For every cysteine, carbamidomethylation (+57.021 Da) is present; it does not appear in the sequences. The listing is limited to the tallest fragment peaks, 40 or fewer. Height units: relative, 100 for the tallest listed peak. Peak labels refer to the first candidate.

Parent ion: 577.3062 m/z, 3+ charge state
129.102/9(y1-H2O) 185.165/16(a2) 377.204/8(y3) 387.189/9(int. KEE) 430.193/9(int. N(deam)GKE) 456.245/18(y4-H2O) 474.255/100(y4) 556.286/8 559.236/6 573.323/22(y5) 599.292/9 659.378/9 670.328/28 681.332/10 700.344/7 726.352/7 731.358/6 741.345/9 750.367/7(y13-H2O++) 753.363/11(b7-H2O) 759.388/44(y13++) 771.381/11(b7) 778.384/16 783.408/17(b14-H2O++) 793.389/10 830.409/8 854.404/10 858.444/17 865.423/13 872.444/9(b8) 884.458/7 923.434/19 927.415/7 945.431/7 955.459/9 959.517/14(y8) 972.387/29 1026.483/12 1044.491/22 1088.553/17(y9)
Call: IVN(deam)GKEETVWVPTEK
Match probability: 0.95
Theoretical neutral mass: 1728.8934 Da
Mass error: +1.9 ppm
Cleavages seen: 7 of 14

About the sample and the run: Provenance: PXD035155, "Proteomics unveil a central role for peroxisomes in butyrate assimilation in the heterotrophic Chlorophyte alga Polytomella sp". The biological material was derived from Polytomella sp. SAG 198.80. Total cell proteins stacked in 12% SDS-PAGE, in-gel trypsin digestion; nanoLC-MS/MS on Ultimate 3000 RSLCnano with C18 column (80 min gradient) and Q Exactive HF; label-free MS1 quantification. Experimental condition: strain: SAG 198.80; material: cells; medium: HBP medium with butyrate (1 gC/L); time: exponential growth phase. Cleaved with trypsin. The mass spectrometer was Q Exactive HF.